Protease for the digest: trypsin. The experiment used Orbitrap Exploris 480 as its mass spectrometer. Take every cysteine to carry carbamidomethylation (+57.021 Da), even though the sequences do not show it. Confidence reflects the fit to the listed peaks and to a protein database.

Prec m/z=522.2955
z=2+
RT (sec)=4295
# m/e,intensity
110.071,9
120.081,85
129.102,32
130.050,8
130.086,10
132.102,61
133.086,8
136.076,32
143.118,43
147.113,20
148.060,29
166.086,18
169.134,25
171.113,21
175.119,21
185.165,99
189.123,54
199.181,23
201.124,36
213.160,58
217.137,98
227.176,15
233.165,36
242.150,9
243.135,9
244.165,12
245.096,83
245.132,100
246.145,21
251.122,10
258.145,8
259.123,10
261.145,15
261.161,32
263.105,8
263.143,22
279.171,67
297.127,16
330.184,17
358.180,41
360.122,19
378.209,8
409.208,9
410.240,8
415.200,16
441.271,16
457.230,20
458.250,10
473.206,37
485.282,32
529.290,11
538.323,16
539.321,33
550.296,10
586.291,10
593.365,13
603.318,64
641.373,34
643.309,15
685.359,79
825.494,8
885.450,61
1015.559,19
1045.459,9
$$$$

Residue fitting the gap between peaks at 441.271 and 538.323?
Taking the difference yields 97.052, in agreement with proline (P), residue mass 97.053.

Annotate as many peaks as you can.
- 132.10: y1
- 171.11: y2-H2O
- 185.17: a2
- 189.12: y2
- 213.16: b2
- 246.15: y3
- 358.18: internal PM[Oxidation]I
- 360.12: internal DPM[Oxidation]
- 415.20: internal PM[Oxidation]IG
- 441.27: b4
- 473.21: internal IDPM[Oxidation]
- 538.32: b5
- 539.32: y6-CH4SO
- 603.32: y6
- 685.36: b6

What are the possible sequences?
IVIDPM[Oxidation]IGGL
Reliability: very strong

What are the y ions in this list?
y1, y2, y3 and y6.

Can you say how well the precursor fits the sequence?
That is an error of +3.0 ppm, since the calculated m/z is 522.2939.